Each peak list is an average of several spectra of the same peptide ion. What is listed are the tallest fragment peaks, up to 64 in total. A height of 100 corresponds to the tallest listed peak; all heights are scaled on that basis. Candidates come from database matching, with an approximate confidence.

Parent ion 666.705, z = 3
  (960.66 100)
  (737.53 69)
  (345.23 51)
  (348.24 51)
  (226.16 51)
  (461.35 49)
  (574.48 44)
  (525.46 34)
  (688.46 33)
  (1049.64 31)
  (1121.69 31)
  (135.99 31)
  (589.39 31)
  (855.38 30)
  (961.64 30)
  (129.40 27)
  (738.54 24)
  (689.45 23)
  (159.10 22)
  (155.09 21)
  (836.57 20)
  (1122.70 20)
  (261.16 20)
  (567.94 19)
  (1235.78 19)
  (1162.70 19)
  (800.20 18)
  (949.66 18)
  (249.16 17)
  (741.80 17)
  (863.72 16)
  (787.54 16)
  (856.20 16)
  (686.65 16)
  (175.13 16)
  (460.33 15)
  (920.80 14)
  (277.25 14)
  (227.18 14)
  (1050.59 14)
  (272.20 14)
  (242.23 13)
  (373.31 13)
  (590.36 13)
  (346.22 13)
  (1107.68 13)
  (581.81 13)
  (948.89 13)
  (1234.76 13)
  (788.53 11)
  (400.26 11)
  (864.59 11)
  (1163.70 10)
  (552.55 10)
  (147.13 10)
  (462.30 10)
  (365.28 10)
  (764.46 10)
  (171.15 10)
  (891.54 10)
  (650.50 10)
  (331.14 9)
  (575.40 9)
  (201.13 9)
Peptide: TGLQVQHLGDLVYLISNK
Confidence: 99%
Other contenders: nothing close
Elemental formula: C90H148N24O27
Calculated monoisotopic mass: 1997.0946 Da
Matched intensity: 47%
Cleavages seen: 14 of 17
Stretches of unproven order: T1-G2, V5-Q6, G9-D10
Interpreted peaks:
  (960.66 100) ?
  (737.53 69) y6
  (345.23 51) ?
  (348.24 51) y3
  (226.16 51) ?
  (461.35 49) y4
  (574.48 44) y5
  (525.46 34) b10++
  (688.46 33) ?
  (1049.64 31) b10
  (1121.69 31) y10
  (135.99 31) imm Y
  (589.39 31) ?
  (855.38 30) ?
  (961.64 30) ?
  (129.40 27) ?
  (738.54 24) y6 isotope
  (689.45 23) ?
  (159.10 22) b2
  (155.09 21) ?
  (836.57 20) y7
  (1122.70 20) y10 isotope
  (261.16 20) y2
  (567.94 19) ?
  (1235.78 19) ?
  (1162.70 19) b11
  (800.20 18) y14++
  (949.66 18) y8
  (249.16 17) ?
  (741.80 17) ?
  (863.72 16) ?
  (787.54 16) ?
  (856.20 16) ?
  (686.65 16) y12++
  (175.13 16) ?
  (460.33 15) ?
  (920.80 14) y16++
  (277.25 14) ?
  (227.18 14) ?
  (1050.59 14) b10 isotope
  (272.20 14) b3
  (242.23 13) ?
  (373.31 13) ?
  (590.36 13) ?
  (346.22 13) ?
  (1107.68 13) ?
  (581.81 13) b11++
  (948.89 13) ?
  (1234.76 13) y11
  (788.53 11) ?
  (400.26 11) b4
  (864.59 11) ?
  (1163.70 10) b11 isotope
  (552.55 10) y10-H2O++
  (147.13 10) y1
  (462.30 10) y4 isotope
  (365.28 10) ?
  (764.46 10) b7
  (171.15 10) ?
  (891.54 10) ?
  (650.50 10) ?
  (331.14 9) ?
  (575.40 9) y5 isotope
  (201.13 9) ?

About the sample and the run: Sample source (organism): Zea mays. Fragmentation = HCD. Low-resolution MS/MS; allow 0.5 m/z on fragment masses.